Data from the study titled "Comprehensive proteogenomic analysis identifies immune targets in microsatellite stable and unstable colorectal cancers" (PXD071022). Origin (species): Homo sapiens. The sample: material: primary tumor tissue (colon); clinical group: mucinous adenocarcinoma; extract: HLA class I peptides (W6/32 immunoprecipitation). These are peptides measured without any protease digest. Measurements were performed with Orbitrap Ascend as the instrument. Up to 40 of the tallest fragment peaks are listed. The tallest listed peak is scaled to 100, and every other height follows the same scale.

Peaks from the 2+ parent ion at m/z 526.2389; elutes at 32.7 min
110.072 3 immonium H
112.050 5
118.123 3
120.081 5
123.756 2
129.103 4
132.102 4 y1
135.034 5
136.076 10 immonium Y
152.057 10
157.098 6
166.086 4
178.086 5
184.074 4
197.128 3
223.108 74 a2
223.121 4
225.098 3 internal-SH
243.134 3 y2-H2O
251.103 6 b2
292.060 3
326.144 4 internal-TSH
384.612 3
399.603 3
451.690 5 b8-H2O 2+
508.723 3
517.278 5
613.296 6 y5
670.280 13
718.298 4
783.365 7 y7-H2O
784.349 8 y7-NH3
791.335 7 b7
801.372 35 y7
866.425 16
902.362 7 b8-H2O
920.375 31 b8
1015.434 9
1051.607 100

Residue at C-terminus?
Leucine or isoleucine, i.e. L/I.

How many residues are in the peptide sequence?
Peptide length = 9 residues.

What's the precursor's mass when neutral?
Using (m/z − 1.00728) × 2, the mass is 1050.463 Da.

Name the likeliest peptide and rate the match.
SYTSHTNEI
Match confidence: 0.99
Alternative assignments: nothing close